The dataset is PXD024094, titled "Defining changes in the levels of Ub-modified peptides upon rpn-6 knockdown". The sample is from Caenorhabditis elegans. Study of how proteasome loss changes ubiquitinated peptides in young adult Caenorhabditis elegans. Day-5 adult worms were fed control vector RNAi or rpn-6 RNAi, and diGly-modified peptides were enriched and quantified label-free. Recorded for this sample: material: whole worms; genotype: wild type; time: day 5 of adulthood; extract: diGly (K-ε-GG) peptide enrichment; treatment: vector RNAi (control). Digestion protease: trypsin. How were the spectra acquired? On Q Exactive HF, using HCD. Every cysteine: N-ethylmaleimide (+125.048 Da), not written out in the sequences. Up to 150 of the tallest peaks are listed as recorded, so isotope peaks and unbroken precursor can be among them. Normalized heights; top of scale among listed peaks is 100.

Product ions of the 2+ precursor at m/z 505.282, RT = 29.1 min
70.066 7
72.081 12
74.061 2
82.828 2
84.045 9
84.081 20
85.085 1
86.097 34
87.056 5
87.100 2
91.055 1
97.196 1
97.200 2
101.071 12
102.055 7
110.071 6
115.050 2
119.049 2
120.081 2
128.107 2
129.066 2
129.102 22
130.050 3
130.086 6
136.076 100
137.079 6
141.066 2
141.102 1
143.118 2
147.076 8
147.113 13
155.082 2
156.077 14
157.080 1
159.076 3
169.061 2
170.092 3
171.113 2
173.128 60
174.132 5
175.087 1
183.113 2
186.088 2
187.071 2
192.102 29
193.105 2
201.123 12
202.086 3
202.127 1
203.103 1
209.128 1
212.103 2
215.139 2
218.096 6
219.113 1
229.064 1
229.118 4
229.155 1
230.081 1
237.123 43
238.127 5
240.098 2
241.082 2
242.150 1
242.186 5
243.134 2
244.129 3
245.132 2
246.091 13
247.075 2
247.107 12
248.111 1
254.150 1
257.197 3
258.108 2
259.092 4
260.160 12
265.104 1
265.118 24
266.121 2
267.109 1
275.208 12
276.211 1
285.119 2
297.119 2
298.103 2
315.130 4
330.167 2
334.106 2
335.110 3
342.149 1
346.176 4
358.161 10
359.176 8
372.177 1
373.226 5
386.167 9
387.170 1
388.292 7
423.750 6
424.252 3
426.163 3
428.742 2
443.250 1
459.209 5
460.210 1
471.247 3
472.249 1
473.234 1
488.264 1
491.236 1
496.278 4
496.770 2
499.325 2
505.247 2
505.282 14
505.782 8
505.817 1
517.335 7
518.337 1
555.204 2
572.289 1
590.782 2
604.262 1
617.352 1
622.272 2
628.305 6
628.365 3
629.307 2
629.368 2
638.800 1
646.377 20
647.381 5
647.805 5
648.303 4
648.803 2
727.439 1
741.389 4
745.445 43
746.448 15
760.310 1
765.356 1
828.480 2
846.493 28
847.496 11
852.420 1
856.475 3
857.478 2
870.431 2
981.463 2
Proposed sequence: YTVEEIKK (confidence 99%)
PTMs: none
Elemental formula: C46H76N10O15
Explained intensity: 71%
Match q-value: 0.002
From protein: Vitellogenin-6 (vit-6, P18948)
Position in protein: 196-203
Protein's organism: Caenorhabditis elegans
Measured neutral mass: 1008.549 Da
Cleavage: one end was not made by the enzyme
Ions assigned:
imm V: 72.081
imm T: 74.061
imm E-H2O: 84.045
imm K-NH3: 84.081
imm K-NH3 isotope: 85.085
imm L/I: 86.097
imm L/I isotope: 87.100
imm E: 102.055
y1-H2O: 129.102
y1-NH3: 130.086
imm Y: 136.076
imm Y isotope: 137.079
y1: 147.113
int TV-CO: 173.128
int TV-CO isotope: 174.132
int TV-H2O: 183.113
int TV: 201.123
int TV isotope: 202.127
int EI-CO: 215.139
int VE: 229.118
a2: 237.123
a2 isotope: 238.127
int EE-H2O: 241.082
int IK: 242.186
int EI: 243.134
b2-H2O: 247.107
b2-H2O isotope: 248.111
y2-H2O: 257.197
int EE: 259.092
b2: 265.118
b2 isotope: 266.121
y2: 275.208
y2 isotope: 276.211
int TVE: 330.167
b3-H2O: 346.176
int VEE: 358.161
int EEI: 372.177
y6++: 373.226
y3: 388.292
y7++: 423.750
y7++ isotope: 424.252
int TVEE: 459.209
int TVEE isotope: 460.210
int VEEI: 471.247
int VEEI isotope: 472.249
parent-H2O++: 496.278
parent-NH3++: 496.770
y4-H2O: 499.325
parent++: 505.282
parent++ isotope: 505.782
y4: 517.335
y4 isotope: 518.337
b5-H2O: 604.262
b5: 622.272
y5-H2O: 628.365
y5-H2O isotope: 629.368
y5: 646.377
y5 isotope: 647.381
y6-H2O: 727.439
y6: 745.445
y6 isotope: 746.448
y7-H2O: 828.480
y7: 846.493
y7 isotope: 847.496